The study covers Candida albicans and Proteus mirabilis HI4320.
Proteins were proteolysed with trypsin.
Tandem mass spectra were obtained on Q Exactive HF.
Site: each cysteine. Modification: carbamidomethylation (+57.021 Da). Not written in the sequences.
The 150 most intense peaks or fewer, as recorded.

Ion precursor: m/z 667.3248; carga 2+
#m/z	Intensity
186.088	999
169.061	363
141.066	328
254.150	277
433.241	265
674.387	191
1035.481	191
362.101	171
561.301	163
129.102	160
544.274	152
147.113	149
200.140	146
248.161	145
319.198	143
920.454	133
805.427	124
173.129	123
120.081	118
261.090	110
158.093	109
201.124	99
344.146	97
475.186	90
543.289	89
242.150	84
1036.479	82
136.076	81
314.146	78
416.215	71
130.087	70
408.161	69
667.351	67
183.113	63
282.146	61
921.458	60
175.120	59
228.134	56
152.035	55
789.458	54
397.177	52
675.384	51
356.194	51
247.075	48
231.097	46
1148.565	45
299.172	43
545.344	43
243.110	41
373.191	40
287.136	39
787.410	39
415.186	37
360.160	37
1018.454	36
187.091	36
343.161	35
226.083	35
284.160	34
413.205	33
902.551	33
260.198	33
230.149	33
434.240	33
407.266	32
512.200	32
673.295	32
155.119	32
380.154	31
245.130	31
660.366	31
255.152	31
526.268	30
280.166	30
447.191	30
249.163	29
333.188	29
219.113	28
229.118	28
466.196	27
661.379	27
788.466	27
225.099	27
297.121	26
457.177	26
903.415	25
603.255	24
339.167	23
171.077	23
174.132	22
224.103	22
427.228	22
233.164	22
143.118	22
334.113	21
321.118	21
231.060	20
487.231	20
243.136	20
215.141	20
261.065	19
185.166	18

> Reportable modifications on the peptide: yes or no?
None.

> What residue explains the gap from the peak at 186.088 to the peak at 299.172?
Measured gap 113.084 versus residue mass 113.084: a match to leucine or isoleucine (L/I).

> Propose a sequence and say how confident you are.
{"ANIDDMLQNATK": "almost certain"}

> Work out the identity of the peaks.
129.102,y1-H2O
130.087,y1-NH3
147.113,y1
158.093,a2
169.061,b2-NH3
186.088,b2
187.091,b2 iso1
200.140,NI-CO internal
228.134,NI internal
229.118,ID internal
230.149,y2-H2O
231.060,DD internal
242.150,LQ internal
243.110,QN internal
247.075,DM internal
248.161,y2
249.163,y2 iso1
282.146,b3-NH3
287.136,NAT internal
299.172,b3
314.146,QNA internal
319.198,y3
343.161,NID internal
344.146,IDD internal
356.194,LQN internal
360.160,DML internal
362.101,DDM internal
373.191,MLQ internal
397.177,b4-NH3
416.215,y4-NH3
427.228,LQNA internal
433.241,y4
475.186,IDDM internal
487.231,MLQN internal
512.200,b5-NH3
543.289,y5-H2O
544.274,y5-NH3
561.301,y5
674.387,y6
675.384,y6 iso1
787.410,y7-H2O
805.427,y7
920.454,y8
921.458,y8 iso1
1018.454,y9-NH3
1035.481,y9
1036.479,y9 iso1
1148.565,y10
Probably co-isolated: SLTEIKDVLASR, 2+, precursor 666.38. Ions: y1 175.120, b2 201.124, y3 333.188, y5 545.344, y6 660.366, y7 788.466